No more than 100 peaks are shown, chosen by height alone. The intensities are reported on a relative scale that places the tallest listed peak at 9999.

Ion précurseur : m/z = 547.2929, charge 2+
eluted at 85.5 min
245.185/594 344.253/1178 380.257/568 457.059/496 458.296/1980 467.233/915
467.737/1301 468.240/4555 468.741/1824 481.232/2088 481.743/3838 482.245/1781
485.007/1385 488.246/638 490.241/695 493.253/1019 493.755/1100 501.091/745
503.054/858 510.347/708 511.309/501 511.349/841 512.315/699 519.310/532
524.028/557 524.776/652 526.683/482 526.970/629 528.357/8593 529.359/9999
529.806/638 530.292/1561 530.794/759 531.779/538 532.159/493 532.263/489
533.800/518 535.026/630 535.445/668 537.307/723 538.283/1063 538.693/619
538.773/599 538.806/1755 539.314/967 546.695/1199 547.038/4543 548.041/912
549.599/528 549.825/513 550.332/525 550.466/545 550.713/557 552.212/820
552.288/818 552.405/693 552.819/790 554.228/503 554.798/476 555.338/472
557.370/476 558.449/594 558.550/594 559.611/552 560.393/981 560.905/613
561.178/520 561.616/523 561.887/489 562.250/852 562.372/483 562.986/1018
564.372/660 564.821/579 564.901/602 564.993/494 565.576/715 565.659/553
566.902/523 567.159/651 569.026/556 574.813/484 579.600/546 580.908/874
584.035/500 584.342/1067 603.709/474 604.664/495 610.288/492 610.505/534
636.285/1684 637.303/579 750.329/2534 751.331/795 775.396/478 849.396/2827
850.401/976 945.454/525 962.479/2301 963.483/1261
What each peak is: 245.185 = y2, 344.253 = y3, 458.296 = y4, 636.285 = b5, 750.329 = b6, 849.396 = b7, 962.479 = b8, 945.454 = b8-NH3, 538.283 = precursor-H2O++, 538.773 = precursor-NH3++, 751.331 = b6 iso1, 850.401 = b7 iso1, 963.483 = b8 iso1
Match: YEETLNVLL
Assignment confidence: firm
Next best: -
Molecular formula: C50H80N10O17 | Calculated monoisotopic mass: 1092.5703 Da | Error: +0.9 ppm | Explained intensity: 17% | Cleavages seen: 4 of 8 | From protein: BTB/POZ domain-containing adapter for CUL3-mediated RhoA degradation protein 2 (TNFAIP1, Q13829) | Position in protein: 247-255 | Order taken from the database: Y1-L5

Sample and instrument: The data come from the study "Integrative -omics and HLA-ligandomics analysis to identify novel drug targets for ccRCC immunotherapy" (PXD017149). Species sampled: Homo sapiens. Recorded for this sample: material: tumor tissue; clinical group: clear cell renal cell carcinoma; extract: HLA class I peptides (W6/32 immunoprecipitation). Enzyme: none (no digestion step). The mass spectrometer used was LTQ Orbitrap, with CID as the fragmentation method.